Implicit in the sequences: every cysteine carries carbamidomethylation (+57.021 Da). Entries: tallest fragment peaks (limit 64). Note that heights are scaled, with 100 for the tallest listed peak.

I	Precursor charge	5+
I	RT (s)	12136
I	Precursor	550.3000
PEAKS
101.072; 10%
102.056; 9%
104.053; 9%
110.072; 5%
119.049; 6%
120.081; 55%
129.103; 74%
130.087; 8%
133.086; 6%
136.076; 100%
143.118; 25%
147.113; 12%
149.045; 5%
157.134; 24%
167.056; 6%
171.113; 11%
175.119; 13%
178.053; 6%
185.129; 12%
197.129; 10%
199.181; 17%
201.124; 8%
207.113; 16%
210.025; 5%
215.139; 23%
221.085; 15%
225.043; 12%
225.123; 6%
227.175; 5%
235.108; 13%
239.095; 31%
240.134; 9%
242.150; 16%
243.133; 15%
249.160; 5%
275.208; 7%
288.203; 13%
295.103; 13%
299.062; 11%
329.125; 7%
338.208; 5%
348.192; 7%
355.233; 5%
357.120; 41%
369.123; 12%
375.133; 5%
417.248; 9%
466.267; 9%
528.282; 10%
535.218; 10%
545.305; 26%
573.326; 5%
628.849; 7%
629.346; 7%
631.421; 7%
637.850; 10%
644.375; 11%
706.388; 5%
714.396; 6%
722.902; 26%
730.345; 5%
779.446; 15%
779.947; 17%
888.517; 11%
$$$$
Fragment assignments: y1+ +K at 147.113; y2+ +K at 275.208; y5+ +KEV at 631.421; y8+ +AAD at 888.517; y10++ +EK at 573.326; y11++ +E at 637.850; y13++ +GI at 722.902; y14++ +L at 779.446; b2+ +EL at 243.133; b6+ at 730.345; y1-H2O+ at 129.103; y1-NH3+ at 130.087; y11-H2O++ at 628.849; y11-NH3++ at 629.346; y13-NH3++ at 714.396; b2-H2O+ at 225.123; b3-H2O+ at 338.208; b4-H2O+ at 466.267; a1+ at 102.056; a2+ at 215.139; internal LYA at 348.192; internal LLQ at 355.233; internal QMD at 375.133; immonium Q at 101.072; immonium M at 104.053; immonium Y at 136.076; y14++ isotope at 779.947
Putative peptide: ELLQMDLYALLGIEEKAADKEVKK (prob. 0.90)
Chemical formula: C123H207N29O39S
Calculated monoisotopic mass: 2746.4827 Da
Error: -6.9 ppm
Explained intensity: 46%
Source protein: DnaJ homolog subfamily C member 17 (DNAJC17, Q9NVM6)
Protein's organism: Homo sapiens
Measured neutral mass: 2746.464 Da
Residues the ladder does not order: E1-L2, L3-D6, L7-L10, G12-I13, E15-K16, A17-D19, K20-V22

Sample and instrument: In terms of species, the sample is from Homo sapiens. Conditions of this sample: material: peripheral blood mononuclear cells; treatment: untreated control; extract: nuclear proteins; method: Q Exactive LC-MS/MS. Proteolysis was carried out with trypsin. Fragmentation mode: HCD.